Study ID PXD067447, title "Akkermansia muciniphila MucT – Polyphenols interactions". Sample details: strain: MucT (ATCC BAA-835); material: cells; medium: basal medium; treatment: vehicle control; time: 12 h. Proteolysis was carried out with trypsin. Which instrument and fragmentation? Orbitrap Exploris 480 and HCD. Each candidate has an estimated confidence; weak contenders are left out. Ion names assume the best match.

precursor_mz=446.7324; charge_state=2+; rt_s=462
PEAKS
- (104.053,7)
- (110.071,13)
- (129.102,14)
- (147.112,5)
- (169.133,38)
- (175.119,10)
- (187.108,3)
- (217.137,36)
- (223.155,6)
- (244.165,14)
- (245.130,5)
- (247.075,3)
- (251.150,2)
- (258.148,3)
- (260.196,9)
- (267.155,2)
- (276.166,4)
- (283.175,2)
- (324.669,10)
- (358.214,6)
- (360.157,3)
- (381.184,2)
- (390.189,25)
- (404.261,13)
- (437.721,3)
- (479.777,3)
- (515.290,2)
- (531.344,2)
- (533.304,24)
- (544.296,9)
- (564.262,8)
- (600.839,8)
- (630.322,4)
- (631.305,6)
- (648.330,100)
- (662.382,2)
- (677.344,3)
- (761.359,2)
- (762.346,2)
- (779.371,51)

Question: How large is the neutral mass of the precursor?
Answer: 891.450 Da = 2 × (m/z − 1.00728).

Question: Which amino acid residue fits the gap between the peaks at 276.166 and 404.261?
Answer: The gap equals 128.095 and corresponds to lysine (K), which has a residue mass of 128.095.

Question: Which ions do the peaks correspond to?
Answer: 104.053 M immonium, 175.119 y1, 217.137 a2, 245.130 b2, 247.075 internal MD, 258.148 y4-18^2, 267.155 y4^2, 276.166 y2, 324.669 y5^2, 360.157 b3, 381.184 y6-18^2, 390.189 y6^2, 404.261 y3, 515.290 y4-18, 533.304 y4, 630.322 y5-18, 631.305 y5-17, 648.330 y5, 761.359 y6-18, 762.346 y6-17, 779.371 y6

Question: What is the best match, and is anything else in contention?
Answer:
1) LMDEKTR | 0.99

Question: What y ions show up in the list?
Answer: y1, y2, y3, y4, y5 and y6.

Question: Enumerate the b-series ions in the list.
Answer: b2 and b3.